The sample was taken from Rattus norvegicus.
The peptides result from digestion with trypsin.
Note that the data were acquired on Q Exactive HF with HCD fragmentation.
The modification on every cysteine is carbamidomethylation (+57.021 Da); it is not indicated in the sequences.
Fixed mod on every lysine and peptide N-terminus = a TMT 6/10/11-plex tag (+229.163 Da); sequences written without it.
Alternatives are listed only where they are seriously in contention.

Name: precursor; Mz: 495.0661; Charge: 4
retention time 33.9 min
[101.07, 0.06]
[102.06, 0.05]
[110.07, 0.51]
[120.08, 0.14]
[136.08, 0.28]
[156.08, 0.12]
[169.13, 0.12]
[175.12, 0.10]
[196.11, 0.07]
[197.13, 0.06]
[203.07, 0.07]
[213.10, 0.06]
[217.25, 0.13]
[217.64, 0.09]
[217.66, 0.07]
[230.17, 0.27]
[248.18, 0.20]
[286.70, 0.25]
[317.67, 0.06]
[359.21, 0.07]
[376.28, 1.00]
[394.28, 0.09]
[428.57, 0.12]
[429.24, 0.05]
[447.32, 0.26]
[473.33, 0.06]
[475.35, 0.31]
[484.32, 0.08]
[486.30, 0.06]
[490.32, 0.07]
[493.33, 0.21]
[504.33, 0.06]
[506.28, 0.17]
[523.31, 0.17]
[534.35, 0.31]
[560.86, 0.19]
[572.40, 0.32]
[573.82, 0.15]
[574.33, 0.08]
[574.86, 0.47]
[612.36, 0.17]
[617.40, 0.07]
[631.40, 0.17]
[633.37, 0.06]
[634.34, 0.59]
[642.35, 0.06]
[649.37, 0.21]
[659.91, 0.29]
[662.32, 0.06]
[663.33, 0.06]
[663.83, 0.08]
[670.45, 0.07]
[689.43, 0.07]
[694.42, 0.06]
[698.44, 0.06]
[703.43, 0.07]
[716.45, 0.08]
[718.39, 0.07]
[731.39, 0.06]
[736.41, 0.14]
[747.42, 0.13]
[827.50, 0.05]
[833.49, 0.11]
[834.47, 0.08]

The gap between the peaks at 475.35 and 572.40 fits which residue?
Subtraction gives 97.05, which matches the residue mass of proline (P) (97.05).

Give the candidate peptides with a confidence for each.
TVKPTYIGSPVK (firm)

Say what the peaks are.
| m/z | ion |
|---|---|
| 376.28 | y1 |
| 574.86 | b6^2 |
| 572.40 | y3 |
| 475.35 | y2 |
| 659.91 | b8^2 |
| 136.08 | Y immonium |
| 230.17 | intact tag |
| 286.70 | y3^2 |
| 493.33 | b5^2 |
| 631.40 | b7^2 |
| 394.28 | b3^2 |
| 484.32 | b5-H2O^2 |
| 716.45 | y5 |
| 703.43 | b9^2 |
| 698.44 | y5-H2O |
| 694.42 | b9-H2O^2 |

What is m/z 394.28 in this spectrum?
For m/z 394.28, the assignment is b3^2: the first 3 residues (TVK), charge 2+.

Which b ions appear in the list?
b3, b5, b6, b7, b8 and b9.

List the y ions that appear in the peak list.
y1, y2, y3 and y5.

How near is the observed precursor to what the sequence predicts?
Computed m/z 495.0642, giving +3.7 ppm error.